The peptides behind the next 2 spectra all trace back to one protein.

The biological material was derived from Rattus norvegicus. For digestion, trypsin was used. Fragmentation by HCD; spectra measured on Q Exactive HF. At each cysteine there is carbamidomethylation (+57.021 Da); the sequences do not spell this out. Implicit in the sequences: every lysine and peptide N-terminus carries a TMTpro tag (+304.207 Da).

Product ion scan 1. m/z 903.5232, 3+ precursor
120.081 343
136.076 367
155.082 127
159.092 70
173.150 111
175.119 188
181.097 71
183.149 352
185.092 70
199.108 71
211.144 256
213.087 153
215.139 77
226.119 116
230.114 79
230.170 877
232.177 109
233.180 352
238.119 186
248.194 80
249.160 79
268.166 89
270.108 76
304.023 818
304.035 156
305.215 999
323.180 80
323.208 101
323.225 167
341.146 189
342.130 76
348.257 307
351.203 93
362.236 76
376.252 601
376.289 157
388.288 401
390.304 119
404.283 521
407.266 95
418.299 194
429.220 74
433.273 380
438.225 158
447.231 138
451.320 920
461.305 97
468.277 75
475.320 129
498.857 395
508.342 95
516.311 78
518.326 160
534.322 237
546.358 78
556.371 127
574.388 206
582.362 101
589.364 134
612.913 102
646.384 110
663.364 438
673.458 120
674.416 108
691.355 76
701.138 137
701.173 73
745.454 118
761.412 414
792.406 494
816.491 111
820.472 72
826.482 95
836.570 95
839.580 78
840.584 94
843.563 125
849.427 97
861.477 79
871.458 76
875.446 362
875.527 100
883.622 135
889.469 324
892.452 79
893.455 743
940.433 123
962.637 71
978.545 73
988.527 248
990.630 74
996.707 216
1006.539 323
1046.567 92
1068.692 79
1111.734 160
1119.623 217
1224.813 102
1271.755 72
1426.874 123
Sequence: AGTEETILYSDIDLKK, confident
Annotated peaks: imm. Y 136.076, tag ion 305.215, a1 348.257, b1 376.252, b2 433.273, y1 451.320, y3++ 498.857, b3-H2O 516.311, b3 534.322, y4++ 556.371, y5++ 612.913, b4 663.364, b5 792.406, b6-H2O 875.446, y2 883.622, b6 893.455, a7 978.545, b7-H2O 988.527, y3 996.707, b7 1006.539, y4 1111.734, b8 1119.623, y5 1224.813, y7 1426.874

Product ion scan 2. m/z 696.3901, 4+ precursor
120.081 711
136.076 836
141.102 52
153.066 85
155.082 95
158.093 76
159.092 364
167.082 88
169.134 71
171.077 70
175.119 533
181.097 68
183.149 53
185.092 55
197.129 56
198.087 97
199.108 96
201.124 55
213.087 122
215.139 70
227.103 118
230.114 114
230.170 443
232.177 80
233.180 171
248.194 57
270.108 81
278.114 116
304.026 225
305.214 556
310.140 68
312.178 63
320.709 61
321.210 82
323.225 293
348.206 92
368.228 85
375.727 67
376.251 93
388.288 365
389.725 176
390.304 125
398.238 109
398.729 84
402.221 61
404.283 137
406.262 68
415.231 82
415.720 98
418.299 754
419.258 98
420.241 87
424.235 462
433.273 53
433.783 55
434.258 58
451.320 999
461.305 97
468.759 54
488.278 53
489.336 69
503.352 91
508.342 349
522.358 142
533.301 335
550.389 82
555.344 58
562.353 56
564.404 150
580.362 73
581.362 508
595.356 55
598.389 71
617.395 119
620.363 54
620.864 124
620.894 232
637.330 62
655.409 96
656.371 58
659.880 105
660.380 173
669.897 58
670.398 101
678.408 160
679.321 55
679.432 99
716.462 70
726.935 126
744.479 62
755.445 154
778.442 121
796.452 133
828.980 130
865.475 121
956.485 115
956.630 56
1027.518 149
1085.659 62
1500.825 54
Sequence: LYNTCAVFGPDGNLLVKHR, confident
Annotated peaks: imm. F 120.081, imm. Y 136.076, y1-NH3 158.093, y1 175.119, GPD internal 270.108, tag ion 305.214, y2 312.178, a1 390.304, GNLL internal 398.238, b1 418.299, b2 581.362, y8++ 620.894, y9-NH3++ 669.897, y9++ 678.408, y10++ 726.935, y3 744.479, y11++ 755.445, b4-H2O 778.442, b4 796.452, y12++ 828.980, b5 956.485, y5 956.630, b6 1027.518

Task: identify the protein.
Omega-amidase NIT2 (Nit2, Q497B0).

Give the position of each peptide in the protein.
LYNTCAVFGPDGNLLVKHR (93-111), AGTEETILYSDIDLKK (235-250).

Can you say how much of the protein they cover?
35 of 276 residues; coverage 13%.